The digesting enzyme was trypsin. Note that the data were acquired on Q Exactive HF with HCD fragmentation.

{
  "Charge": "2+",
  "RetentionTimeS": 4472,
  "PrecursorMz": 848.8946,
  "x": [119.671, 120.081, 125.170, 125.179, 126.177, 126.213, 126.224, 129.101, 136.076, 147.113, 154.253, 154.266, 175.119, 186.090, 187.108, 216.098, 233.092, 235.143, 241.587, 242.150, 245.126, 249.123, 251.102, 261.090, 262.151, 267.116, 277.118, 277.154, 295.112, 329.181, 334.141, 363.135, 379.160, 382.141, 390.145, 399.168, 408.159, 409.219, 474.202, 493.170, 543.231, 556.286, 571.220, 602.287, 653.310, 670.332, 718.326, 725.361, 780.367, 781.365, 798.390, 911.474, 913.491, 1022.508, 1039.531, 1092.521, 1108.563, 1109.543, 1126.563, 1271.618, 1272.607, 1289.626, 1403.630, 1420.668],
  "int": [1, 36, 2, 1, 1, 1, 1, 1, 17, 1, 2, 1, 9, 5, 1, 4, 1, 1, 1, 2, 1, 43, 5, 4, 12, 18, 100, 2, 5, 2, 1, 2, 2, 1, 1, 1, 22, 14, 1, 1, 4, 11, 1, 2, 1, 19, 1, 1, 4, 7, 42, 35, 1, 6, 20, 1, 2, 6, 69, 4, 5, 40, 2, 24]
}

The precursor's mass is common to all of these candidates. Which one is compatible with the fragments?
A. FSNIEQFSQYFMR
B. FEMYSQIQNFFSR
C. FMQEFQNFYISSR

The answer is B.

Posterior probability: 0.99
Labelled peaks: 175.119 -> y1 +R | 262.151 -> y2 +S | 409.219 -> y3 +F | 556.286 -> y4 +F | 670.332 -> y5 +N | 798.390 -> y6 +Q | 911.474 -> y7 +I | 1039.531 -> y8 +Q | 1126.563 -> y9 +S | 1289.626 -> y10 +Y | 1420.668 -> y11 +M | 277.118 -> b2 +FE | 408.159 -> b3 +M | 571.220 -> b4 +Y | 245.126 -> y2-NH3 | 653.310 -> y5-NH3 | 781.365 -> y6-NH3 | 1022.508 -> y8-NH3 | 1109.543 -> y9-NH3 | 1271.618 -> y10-H2O | 1272.607 -> y10-NH3 | 1403.630 -> y11-NH3 | 390.145 -> b3-H2O | 249.123 -> a2 | 216.098 -> internal SQ | 233.092 -> internal YS-H2O | 242.150 -> internal QI | 251.102 -> internal YS | 261.090 -> internal EM | 267.116 -> internal MY-CO | 295.112 -> internal MY | 329.181 -> internal SQI | 379.160 -> internal YSQ | 382.141 -> internal MYS | 120.081 -> imm. F | 136.076 -> imm. Y